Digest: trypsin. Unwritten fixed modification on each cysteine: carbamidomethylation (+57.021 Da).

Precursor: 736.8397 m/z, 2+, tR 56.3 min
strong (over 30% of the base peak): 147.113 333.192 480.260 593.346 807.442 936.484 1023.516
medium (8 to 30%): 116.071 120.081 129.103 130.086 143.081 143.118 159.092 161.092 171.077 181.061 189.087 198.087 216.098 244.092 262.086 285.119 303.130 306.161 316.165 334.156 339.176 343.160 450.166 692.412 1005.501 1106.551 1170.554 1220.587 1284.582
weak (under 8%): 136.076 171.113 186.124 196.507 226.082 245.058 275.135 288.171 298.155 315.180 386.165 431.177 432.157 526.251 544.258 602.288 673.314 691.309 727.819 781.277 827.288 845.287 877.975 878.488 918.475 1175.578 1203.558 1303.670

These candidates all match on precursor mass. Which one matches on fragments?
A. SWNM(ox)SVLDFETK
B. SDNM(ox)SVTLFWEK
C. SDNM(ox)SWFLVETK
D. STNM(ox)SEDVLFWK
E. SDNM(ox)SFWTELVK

Option D: STNM(ox)SEDVLFWK. Matching b and y ions: 1 for A, 1 for B, 1 for C, 13 for D and 1 for E.

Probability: 99%
Assigned peaks: imm. F = 120.081 | y1-H2O = 129.103 | y1-NH3 = 130.086 | y1 = 147.113 | imm. W = 159.092 | a2 = 161.092 | b2-H2O = 171.077 | b2 = 189.087 | int TN-H2O = 198.087 | int TN = 216.098 | int NM(ox) = 262.086 | a3 = 275.135 | b3-H2O = 285.119 | b3 = 303.130 | int FW-CO = 306.161 | y2-H2O = 315.180 | y2-NH3 = 316.165 | y2 = 333.192 | int FW = 334.156 | b4-CH4SO = 386.165 | int SEDV = 431.177 | b4-H2O = 432.157 | b4 = 450.166 | y3 = 480.260 | y4 = 593.346 | y5 = 692.412 | y6 = 807.442 | y7-H2O = 918.475 | y7 = 936.484 | y8-H2O = 1005.501 | y8 = 1023.516 | y9-CH4SO = 1106.551 | y9 = 1170.554 | y10 = 1284.582